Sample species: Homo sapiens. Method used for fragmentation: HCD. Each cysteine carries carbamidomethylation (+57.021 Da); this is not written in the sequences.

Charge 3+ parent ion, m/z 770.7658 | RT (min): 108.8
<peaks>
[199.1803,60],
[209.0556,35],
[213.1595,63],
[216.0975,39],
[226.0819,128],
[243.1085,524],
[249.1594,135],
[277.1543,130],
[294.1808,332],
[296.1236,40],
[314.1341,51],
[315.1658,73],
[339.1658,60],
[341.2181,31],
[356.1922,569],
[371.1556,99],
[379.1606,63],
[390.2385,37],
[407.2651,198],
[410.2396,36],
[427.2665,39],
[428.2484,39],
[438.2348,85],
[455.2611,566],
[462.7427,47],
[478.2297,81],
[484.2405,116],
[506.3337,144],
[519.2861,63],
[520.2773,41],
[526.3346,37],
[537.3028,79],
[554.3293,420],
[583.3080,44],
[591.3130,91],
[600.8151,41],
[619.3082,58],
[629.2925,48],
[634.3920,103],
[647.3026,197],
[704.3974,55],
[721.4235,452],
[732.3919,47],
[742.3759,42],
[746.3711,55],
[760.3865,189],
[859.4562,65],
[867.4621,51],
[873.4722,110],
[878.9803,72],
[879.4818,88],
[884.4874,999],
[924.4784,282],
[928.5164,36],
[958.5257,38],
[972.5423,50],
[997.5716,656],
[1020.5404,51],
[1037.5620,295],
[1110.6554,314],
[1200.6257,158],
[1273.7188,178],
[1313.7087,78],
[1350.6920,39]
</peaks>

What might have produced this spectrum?
NQLVVPSEGLYLIYSQVLFK - very strong

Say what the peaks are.
213.1595 int(LV), 216.0975 int(SQ), 226.0819 b2-NH3, 243.1085 b2, 277.1543 y2-NH3, 294.1808 y2, 296.1236 int(PSE-H2O), 314.1341 int(PSE), 315.1658 int(SQV), 339.1658 b3-NH3, 341.2181 int(QLV), 356.1922 b3, 371.1556 int(PSEG), 379.1606 int(YSQ), 390.2385 y3-NH3, 407.2651 y3, 427.2665 a4, 428.2484 int(SQVL), 438.2348 b4-NH3, 455.2611 b4, 478.2297 int(YSQV), 484.2405 int(PSEGL), 506.3337 y4, 526.3346 a5, 537.3028 b5-NH3, 554.3293 b5, 634.3920 y5, 647.3026 int(PSEGLY), 704.3974 y6-NH3, 721.4235 y6, 867.4621 b8, 878.9803 y15(2+), 879.4818 y15(2+) isotope, 884.4874 y7, 924.4784 b9, 928.5164 y16(2+), 997.5716 y8, 1020.5404 b10-NH3, 1037.5620 b10, 1110.6554 y9, 1200.6257 b11, 1273.7188 y10, 1313.7087 b12

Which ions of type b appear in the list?
b2, b3, b4, b5, b8, b9, b10, b11 and b12.

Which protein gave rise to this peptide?
Tumor necrosis factor (TNF, P01375), residues 122 to 141.

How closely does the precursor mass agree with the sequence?
Error in ppm: +3.7 (calculated m/z 770.7630).

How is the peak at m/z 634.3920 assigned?
m/z 634.3920 is due to y5, that is, the last 5 residues (QVLFK), charge 1+.